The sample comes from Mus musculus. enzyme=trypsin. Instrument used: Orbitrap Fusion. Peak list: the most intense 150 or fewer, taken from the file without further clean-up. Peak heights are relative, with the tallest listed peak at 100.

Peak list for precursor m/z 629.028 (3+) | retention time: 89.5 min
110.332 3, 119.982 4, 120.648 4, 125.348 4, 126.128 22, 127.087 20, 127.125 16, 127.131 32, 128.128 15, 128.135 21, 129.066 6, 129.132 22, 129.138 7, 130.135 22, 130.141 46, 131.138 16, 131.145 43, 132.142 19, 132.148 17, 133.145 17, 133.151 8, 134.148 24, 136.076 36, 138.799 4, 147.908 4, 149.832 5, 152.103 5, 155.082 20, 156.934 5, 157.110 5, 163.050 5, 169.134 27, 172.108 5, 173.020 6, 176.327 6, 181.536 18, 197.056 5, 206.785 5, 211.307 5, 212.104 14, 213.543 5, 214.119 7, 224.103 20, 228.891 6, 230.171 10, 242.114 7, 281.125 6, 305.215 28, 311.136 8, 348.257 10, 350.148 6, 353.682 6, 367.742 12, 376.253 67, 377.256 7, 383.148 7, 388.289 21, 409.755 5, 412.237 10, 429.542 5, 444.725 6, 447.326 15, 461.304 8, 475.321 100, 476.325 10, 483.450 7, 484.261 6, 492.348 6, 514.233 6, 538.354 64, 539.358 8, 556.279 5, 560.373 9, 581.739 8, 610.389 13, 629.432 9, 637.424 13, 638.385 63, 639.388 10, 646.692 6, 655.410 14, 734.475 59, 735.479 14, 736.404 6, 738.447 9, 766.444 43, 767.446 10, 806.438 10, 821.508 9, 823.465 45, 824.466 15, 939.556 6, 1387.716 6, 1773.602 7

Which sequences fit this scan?
[TMTpro]-AVYQGPGSSPVK[TMTpro]S, probability 99%

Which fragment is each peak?
538.354: y2; 637.424: y3; 734.475: y4; 367.742: y4^2+; 821.508: y5; 376.253: b1; 475.321: b2; 638.385: b3; 766.444: b4; 823.465: b5; 806.438: b5-NH3; 348.257: a1; 447.326: a2; 610.389: a3; 738.447: a4; 127.087: int. GP-CO; 155.082: int. GP; 212.104: int. GPG; 224.103: int. PGS-H2O; 242.114: int. PGS; 629.432: int. PVK[TMTpro]; 136.076: imm(Y); 305.215: cleaved tag; 126.128: reporter; 127.125: reporter; 127.131: reporter; 128.128: reporter; 128.135: reporter; 129.132: reporter; 129.138: reporter; 130.135: reporter; 130.141: reporter; 131.138: reporter; 131.145: reporter; 132.142: reporter; 132.148: reporter; 133.145: reporter; 133.151: reporter; 134.148: reporter; 377.256: b1 13C; 476.325: b2 13C; 539.358: y2 13C; 639.388: b3 13C; 735.479: y4 13C; 767.446: b4 13C; 824.466: b5 13C

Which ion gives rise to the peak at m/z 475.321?
m/z 475.321 is identified as b2, representing the first 2 residues (AV), charge 1+.

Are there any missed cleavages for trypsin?
1 missed, following K12.

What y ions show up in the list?
y2, y3, y4 and y5.